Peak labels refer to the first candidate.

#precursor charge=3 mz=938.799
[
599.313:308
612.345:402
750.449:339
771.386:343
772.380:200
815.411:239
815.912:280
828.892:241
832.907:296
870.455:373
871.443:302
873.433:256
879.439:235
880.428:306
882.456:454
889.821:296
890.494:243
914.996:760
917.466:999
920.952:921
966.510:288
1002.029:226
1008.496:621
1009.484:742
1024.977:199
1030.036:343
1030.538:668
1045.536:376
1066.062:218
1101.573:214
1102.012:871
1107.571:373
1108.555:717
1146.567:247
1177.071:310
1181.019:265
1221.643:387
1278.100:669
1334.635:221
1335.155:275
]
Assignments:
m/z 917.466: precursor-64(3+)
m/z 1102.012: y20(2+)
m/z 1108.555: b21(2+)
m/z 1278.100: b24(2+)
m/z 1045.536: y9
m/z 771.386: b15(2+)
m/z 1177.071: b22(2+)
m/z 599.313: y5
m/z 828.892: b16(2+)
m/z 1334.635: b25(2+)
Rank 1: AVLEAKPQ[+0.9840]ITMDDGADLVSM[+15.9949]LHSDLK (70%)
Neutral mass: 2813.375 Da

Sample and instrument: Protease for the digest: trypsin. Acquisition: CID on LTQ Orbitrap Velos.